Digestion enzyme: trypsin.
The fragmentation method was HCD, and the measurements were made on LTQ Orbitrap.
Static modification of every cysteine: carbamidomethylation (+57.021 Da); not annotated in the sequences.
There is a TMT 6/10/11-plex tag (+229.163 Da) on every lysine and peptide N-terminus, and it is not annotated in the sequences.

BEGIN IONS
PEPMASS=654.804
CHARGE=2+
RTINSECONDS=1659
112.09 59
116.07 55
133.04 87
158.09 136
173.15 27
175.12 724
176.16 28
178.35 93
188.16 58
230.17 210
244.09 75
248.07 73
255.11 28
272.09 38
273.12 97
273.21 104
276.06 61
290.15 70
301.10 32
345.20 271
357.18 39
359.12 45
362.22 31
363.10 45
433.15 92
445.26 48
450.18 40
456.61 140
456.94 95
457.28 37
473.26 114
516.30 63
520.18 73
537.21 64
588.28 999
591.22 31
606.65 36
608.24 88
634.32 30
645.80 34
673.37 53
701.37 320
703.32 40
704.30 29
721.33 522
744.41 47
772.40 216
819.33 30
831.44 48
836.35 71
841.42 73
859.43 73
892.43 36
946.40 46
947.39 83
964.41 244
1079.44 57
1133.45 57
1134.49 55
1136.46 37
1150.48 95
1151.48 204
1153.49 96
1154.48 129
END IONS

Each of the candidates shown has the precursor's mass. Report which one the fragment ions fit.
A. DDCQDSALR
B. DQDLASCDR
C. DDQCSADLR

Select B (DQDLASCDR). The b and y ions that match come to 4 for A, 15 for B and 6 for C.

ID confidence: 0.99
Explained peaks:
- 175.12: y1+
- 290.15: y2+
- 450.18: y3+
- 537.21: y4+
- 608.24: y5+
- 721.33: y6+
- 836.35: y7+
- 964.41: y8+
- 345.20: b1+
- 473.26: b2+
- 588.28: b3+
- 701.37: b4+
- 772.40: b5+
- 859.43: b6+
- 1134.49: b8+
- 158.09: y1-NH3+
- 273.12: y2-NH3+
- 433.15: y3-NH3+
- 520.18: y4-NH3+
- 591.22: y5-NH3+
- 703.32: y6-H2O+
- 704.30: y6-NH3+
- 819.33: y7-NH3+
- 946.40: y8-H2O+
- 947.39: y8-NH3+
- 841.42: b6-H2O+
- 445.26: a2+
- 673.37: a4+
- 744.41: a5+
- 831.44: a6+
- 645.80: parent-H2O++
- 244.09: internal-QD
- 248.07: internal-SC
- 276.06: internal-CD
- 357.18: internal-QDL
- 363.10: internal-SCD
- 112.09: Imm-R-NH3
- 133.04: Imm-C(cam)
- 230.17: tag ion